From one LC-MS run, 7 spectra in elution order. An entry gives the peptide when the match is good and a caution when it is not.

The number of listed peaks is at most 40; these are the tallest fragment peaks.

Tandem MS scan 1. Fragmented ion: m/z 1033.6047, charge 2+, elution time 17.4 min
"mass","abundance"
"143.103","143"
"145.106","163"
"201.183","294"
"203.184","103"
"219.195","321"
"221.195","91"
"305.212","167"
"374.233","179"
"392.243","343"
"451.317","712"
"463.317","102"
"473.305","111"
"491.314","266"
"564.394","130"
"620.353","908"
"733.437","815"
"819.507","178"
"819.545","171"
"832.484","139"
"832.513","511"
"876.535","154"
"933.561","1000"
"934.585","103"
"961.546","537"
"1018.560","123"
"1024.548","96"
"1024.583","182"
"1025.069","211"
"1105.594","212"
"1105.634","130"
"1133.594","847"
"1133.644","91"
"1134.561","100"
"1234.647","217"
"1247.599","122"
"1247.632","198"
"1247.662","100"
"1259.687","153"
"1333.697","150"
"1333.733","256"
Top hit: [+304.2054]-SVEIVEGN[+0.9840]GGPGTIK[+304.2054]
Probability: 90%
Matched intensity: 75%; Backbone bonds with an ion: 12 of 14
Peaks accounted for:
ion	m/z
cleaved tag	305.212
b1+	392.243
y1+	451.317
a2+	463.317
b2-H2O+	473.305
b2+	491.314
y2+	564.394
b3+	620.353
b4+	733.437
b5+	832.513
y6+	876.535
y7+	933.561
b6+	961.546
b7+	1018.560
precursor-H2O++	1024.583
precursor-NH3++	1025.069
a8+	1105.594
y9+	1105.634
b8+	1133.594
y10+	1234.647
b10+	1247.632
y11+	1333.733

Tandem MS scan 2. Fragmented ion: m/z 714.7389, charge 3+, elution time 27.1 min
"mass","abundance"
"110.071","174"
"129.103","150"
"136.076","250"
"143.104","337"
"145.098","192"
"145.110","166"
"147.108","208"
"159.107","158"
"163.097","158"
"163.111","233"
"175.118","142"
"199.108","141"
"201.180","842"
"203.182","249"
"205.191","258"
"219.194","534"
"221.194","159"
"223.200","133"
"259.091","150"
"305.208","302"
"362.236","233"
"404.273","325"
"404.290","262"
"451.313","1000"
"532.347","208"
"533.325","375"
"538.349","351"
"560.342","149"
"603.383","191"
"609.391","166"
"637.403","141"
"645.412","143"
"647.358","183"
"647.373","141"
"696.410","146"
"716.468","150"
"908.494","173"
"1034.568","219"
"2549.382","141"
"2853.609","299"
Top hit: [+304.2054]-VENFNQN[+0.9840]IGALSVK[+304.2054]
Probability: 25%
Close rivals: [+304.2054]-VENFNQNIGALSVK[+304.2054] isolated at M+1 (confidence 20%)
Peaks accounted for (top candidate):
ion	m/z
b1+	404.273
y1+	451.313
b2+	533.325
b3+	647.373
b5+	908.494

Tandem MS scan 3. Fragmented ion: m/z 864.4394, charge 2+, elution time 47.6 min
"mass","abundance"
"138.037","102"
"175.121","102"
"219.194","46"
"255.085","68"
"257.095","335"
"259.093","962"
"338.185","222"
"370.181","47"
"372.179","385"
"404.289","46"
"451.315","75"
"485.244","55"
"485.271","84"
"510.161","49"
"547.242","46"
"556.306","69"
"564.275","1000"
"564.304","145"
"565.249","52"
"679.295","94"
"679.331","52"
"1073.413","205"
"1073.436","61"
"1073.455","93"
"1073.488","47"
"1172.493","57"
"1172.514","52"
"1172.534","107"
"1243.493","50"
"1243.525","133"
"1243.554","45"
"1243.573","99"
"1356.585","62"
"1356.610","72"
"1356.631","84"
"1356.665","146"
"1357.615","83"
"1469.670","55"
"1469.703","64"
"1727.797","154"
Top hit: [+304.2054]-IIAVC[+57.0215]ADDPEYR isolated at M+2
Probability: 50%
Peaks accounted for:
ion	m/z
y1+	175.121
y2+	338.185
y4-NH3+	547.242
y4+	564.275
y5+	679.295

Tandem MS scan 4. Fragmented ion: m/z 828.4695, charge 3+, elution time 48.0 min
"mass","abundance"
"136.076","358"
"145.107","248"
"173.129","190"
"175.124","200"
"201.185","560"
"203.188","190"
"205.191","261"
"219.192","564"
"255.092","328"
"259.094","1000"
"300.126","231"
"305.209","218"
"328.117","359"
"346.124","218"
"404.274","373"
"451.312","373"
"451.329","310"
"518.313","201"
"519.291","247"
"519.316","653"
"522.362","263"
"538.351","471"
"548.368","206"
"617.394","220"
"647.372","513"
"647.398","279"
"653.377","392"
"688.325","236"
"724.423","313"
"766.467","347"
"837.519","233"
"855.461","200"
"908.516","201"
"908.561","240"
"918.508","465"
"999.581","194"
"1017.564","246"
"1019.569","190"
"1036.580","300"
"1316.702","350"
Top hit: [+304.2054]-VN[+0.9840]QIGTVTESIQAALDSK[+304.2054]
Probability: 95%
Matched intensity: 36%; Backbone bonds with an ion: 9 of 17
Peaks accounted for:
ion	m/z
b1+	404.274
y1+	451.312
b2+	519.316
y2+	538.351
b3+	647.372
y3+	653.377
y4+	766.467
b6+	918.508
b7-H2O+	999.581
y7-NH3+	1019.569
y7+	1036.580
b10-H2O+	1316.702

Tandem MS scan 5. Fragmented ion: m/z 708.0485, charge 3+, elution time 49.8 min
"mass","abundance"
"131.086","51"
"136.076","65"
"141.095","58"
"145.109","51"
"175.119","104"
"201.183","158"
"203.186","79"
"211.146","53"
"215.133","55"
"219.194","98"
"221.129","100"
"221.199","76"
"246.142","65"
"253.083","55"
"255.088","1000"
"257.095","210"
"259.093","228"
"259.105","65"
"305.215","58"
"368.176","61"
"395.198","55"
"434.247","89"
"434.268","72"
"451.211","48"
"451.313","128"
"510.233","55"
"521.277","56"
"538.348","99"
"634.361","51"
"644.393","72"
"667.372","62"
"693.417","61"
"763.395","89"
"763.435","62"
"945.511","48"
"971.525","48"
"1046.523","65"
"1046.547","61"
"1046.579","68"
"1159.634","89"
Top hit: [+304.2054]-EPIPSVLLSLSGDN[+0.9840]GYR
Probability: 45%
Peaks accounted for:
ion	m/z
imm. Y	136.076
y1+	175.119
cleaved tag	305.215
y3+	395.198
b1+	434.247
y4+	510.233
b3+	644.393

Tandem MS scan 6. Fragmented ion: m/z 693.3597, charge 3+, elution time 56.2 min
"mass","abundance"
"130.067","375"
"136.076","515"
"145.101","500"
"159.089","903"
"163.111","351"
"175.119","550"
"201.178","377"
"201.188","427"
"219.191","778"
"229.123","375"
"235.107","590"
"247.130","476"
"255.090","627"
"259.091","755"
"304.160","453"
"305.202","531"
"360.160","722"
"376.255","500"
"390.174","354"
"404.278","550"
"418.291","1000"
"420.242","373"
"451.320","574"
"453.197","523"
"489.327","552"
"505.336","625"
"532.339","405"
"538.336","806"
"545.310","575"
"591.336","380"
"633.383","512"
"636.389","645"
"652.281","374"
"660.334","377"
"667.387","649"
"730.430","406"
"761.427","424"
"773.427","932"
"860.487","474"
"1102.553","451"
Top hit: DFFNQVESLAFLESK[+304.2054]
Probability: 50%
Peaks accounted for:
ion	m/z
a2+	235.107
y1+	451.320
y8-NH3++	591.336
b5+	652.281
y3+	667.387

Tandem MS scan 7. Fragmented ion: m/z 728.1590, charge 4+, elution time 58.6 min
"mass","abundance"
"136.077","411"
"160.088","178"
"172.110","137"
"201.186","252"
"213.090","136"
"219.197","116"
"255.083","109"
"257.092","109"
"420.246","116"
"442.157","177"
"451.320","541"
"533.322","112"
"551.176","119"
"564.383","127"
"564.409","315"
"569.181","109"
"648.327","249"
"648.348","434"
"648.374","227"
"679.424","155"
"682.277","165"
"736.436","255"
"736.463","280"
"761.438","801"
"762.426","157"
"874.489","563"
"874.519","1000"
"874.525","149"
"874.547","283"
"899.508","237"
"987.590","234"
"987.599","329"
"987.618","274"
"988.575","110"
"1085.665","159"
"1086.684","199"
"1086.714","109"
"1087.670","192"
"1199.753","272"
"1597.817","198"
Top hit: [+304.2054]-DLDLLIVILPDNN[+0.9840]GSLYGDLK[+304.2054]
Probability: 65%
Close rivals: [+304.2054]-DLDLLIVILPDN[+0.9840]NGSLYGDLK[+304.2054] (confidence 15%); [+304.2054]-DLDLLIVILPDNNGSLYGDLK[+304.2054] isolated at M+1 (confidence 10%)
Peaks accounted for (top candidate):
ion	m/z
imm. Y	136.077
b1+	420.246
int. PDNN[+0.9840]	442.157
y1+	451.320
b2+	533.322
y2+	564.409
b3+	648.348
y3+	679.424
y4+	736.463
b4+	761.438
b5+	874.519
y5+	899.508
b6+	987.599
b7+	1086.684
b8+	1199.753
y12+	1597.817

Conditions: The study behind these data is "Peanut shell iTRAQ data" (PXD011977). Origin (species): Arachis hypogaea. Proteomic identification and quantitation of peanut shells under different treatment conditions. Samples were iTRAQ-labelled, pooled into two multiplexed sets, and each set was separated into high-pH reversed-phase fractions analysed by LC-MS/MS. Experimental condition: run type: fraction series; material: shell; extract: high-pH reversed-phase peptide fraction; itraq channels: mixed treatment conditions. Enzyme used for proteolysis: trypsin. The experiment used TripleTOF 5600 as its mass spectrometer.